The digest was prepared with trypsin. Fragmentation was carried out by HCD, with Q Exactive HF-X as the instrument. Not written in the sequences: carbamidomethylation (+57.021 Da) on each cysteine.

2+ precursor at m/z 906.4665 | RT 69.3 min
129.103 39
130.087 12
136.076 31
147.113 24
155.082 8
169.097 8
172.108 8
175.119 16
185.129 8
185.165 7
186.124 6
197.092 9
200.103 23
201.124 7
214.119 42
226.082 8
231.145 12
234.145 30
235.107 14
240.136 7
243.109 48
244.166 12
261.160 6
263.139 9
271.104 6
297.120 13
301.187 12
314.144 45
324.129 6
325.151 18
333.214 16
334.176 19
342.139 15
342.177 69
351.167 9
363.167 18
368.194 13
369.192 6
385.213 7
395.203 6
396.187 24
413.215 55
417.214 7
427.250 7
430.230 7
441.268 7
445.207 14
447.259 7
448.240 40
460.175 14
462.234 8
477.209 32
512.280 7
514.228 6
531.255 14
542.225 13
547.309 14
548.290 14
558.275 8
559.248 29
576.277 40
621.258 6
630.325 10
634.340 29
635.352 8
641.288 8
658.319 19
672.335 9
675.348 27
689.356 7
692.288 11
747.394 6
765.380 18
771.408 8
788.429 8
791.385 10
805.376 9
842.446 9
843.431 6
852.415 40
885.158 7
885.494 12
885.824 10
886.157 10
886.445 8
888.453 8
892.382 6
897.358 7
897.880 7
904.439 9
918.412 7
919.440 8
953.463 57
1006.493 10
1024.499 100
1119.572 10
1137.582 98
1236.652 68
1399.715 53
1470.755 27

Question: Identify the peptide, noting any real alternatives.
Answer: VNQAYVIATSMSVDVSK
Estimated probability: 0.98

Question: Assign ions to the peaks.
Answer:
129.103: y(1)-18
130.087: y(1)-17
136.076: immonium Y
147.113: y(1)
172.108: internal QA-28
185.129: internal IA
186.124: a(2)
197.092: b(2)-17
200.103: internal QA
214.119: b(2)
234.145: y(2)
235.107: internal AY
243.109: internal NQ
263.139: internal YV
314.144: internal NQA
325.151: b(3)-17
333.214: y(3)
334.176: internal AYV
342.177: b(3)
363.167: internal QAY
395.203: b(4)-18
396.187: b(4)-17
413.215: b(4)
430.230: y(4)-18
447.259: internal AYVI
448.240: y(4)
462.234: internal QAYV
477.209: internal NQAY
547.309: y(5)
559.248: b(5)-17
576.277: b(5)
634.340: y(6)
658.319: b(6)-17
675.348: b(6)
765.380: y(7)
771.408: b(7)-17
788.429: b(7)
842.446: b(8)-17
852.415: y(8)
953.463: y(9)
1006.493: y(10)-18
1024.499: y(10)
1119.572: y(11)-18
1137.582: y(11)
1236.652: y(12)
1399.715: y(13)
1470.755: y(14)

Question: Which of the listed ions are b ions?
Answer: b2, b3, b4, b5, b6 and b7.

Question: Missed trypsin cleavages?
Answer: Zero.